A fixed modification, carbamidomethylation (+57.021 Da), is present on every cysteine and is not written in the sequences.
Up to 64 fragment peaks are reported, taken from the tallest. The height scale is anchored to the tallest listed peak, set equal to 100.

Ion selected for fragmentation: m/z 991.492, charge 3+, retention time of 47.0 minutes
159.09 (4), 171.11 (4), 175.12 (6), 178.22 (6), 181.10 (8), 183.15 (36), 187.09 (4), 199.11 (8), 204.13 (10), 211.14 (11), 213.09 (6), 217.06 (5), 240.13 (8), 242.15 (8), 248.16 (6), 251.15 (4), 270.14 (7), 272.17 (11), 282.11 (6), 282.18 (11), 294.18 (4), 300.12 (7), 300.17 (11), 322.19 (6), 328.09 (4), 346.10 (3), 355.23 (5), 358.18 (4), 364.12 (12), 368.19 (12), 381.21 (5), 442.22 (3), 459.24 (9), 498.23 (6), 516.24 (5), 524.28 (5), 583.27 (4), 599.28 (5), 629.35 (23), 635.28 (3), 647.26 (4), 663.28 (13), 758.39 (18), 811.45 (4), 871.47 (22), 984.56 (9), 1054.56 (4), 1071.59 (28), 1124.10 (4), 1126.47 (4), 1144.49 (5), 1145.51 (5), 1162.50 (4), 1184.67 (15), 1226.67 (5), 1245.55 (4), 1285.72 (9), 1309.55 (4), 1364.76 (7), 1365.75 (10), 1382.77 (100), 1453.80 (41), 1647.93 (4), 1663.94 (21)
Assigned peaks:
* 159.09 = immonium W
* 171.11 = int(GL)
* 175.12 = y1
* 181.10 = int(PT-H2O)
* 183.15 = int(PI-CO)
* 199.11 = int(PT)
* 211.14 = int(PI)
* 213.09 = int(PD)
* 251.15 = int(LH)
* 270.14 = int(APT)
* 272.17 = a2
* 282.11 = int(PDS-H2O)
* 282.18 = int(PIA)
* 300.12 = int(PDS)
* 300.17 = b2
* 322.19 = y2
* 346.10 = int(SEM(+15.99)-H2O)
* 358.18 = int(M(+15.99)PI)
* 364.12 = int(SEM(+15.99))
* 442.22 = y3-NH3
* 459.24 = y3
* 498.23 = b4-H2O
* 516.24 = b4
* 599.28 = b5-CH4SO
* 629.35 = y5
* 663.28 = b5
* 758.39 = y6
* 871.47 = y7
* 984.56 = y8
* 1054.56 = y9-NH3
* 1071.59 = y9
* 1144.49 = b10-H2O
* 1162.50 = b10
* 1184.67 = y10
* 1245.55 = b11-CH4SO
* 1285.72 = y11
* 1309.55 = b11
* 1364.76 = y12-H2O
* 1365.75 = y12-NH3
* 1382.77 = y12
* 1453.80 = y13
* 1663.94 = y15
Candidates, best first: {"LWSEM(+15.99)PDSLSM(+15.99)PIAPTLSLLEGLHFR": "near certain, 99%"}
Modified residues: oxidation on M5 and oxidation on M11 | Intensity explained: 82% | Cleavages seen: 17 of 25 | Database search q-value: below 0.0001 | Source protein: DinB-like domain-containing protein (Fjoh_0486, A5FMQ0) | Protein's organism: Flavobacterium johnsoniae | Order taken from the database: L1-W2, S3-E4, P6-S10, P12-I13, G22-L23

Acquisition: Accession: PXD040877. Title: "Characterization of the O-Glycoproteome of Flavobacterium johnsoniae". The analysed material came from Flavobacterium johnsoniae UW101. Experimental condition: strain: UW101; material: soluble fraction; extract: SDS-PAGE gel bands, trypsin digest. The sample was digested using trypsin. The peptides were measured on Orbitrap Fusion Lumos.